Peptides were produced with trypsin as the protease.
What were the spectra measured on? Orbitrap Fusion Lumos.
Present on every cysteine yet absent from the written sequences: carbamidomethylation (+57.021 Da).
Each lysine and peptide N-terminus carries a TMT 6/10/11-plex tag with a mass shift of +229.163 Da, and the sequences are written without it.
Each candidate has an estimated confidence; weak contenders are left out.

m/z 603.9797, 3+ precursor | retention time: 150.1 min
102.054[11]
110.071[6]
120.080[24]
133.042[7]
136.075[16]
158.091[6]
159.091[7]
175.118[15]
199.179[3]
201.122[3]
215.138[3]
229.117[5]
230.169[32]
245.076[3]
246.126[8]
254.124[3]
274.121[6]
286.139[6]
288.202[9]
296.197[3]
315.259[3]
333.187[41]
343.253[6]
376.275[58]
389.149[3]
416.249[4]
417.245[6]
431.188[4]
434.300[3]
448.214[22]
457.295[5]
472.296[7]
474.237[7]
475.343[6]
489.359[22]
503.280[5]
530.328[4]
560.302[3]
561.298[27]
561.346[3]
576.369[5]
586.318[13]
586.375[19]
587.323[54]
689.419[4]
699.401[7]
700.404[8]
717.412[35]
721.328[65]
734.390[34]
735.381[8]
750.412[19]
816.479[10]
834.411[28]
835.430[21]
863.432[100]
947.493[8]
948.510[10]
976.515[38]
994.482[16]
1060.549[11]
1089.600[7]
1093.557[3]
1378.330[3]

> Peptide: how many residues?
Residues: 13.

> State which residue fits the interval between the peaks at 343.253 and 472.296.
The two peaks differ by 129.043; this matches glutamate (E), residue mass 129.043.

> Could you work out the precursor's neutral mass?
1808.917 Da, found by subtracting 1.00728 from the m/z and multiplying the difference by 3.

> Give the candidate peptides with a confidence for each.
LEDFELLCLDGTR [0.99]

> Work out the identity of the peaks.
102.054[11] [imm(E)]
110.071[6] [?]
120.080[24] [imm(F)]
133.042[7] [imm(C(cam))]
136.075[16] [?]
158.091[6] [y1-NH3]
159.091[7] [?]
175.118[15] [y1]
199.179[3] [?]
201.122[3] [int LD-CO]
215.138[3] [?]
229.117[5] [int LD]
230.169[32] [cleaved tag]
245.076[3] [int ED]
246.126[8] [int LC-CO]
254.124[3] [?]
274.121[6] [int LC]
286.139[6] [int LDG]
288.202[9] [?]
296.197[3] [?]
315.259[3] [a1]
333.187[41] [y3]
343.253[6] [b1]
376.275[58] [?]
389.149[3] [int CLD]
416.249[4] [?]
417.245[6] [?]
431.188[4] [y4-NH3]
434.300[3] [?]
448.214[22] [y4]
457.295[5] [?]
472.296[7] [b2]
474.237[7] [?]
475.343[6] [?]
489.359[22] [?]
503.280[5] [?]
530.328[4] [?]
560.302[3] [?]
561.298[27] [y5]
561.346[3] [?]
576.369[5] [?]
586.318[13] [?]
586.375[19] [?]
587.323[54] [b3]
689.419[4] [?]
699.401[7] [?]
700.404[8] [?]
717.412[35] [?]
721.328[65] [y6]
734.390[34] [b4]
735.381[8] [?]
750.412[19] [?]
816.479[10] [?]
834.411[28] [y7]
835.430[21] [?]
863.432[100] [b5]
947.493[8] [y8]
948.510[10] [?]
976.515[38] [b6]
994.482[16] [?]
1060.549[11] [?]
1089.600[7] [b7]
1093.557[3] [?]
1378.330[3] [?]

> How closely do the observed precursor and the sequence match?
Calc. m/z 603.9800, error -0.5 ppm.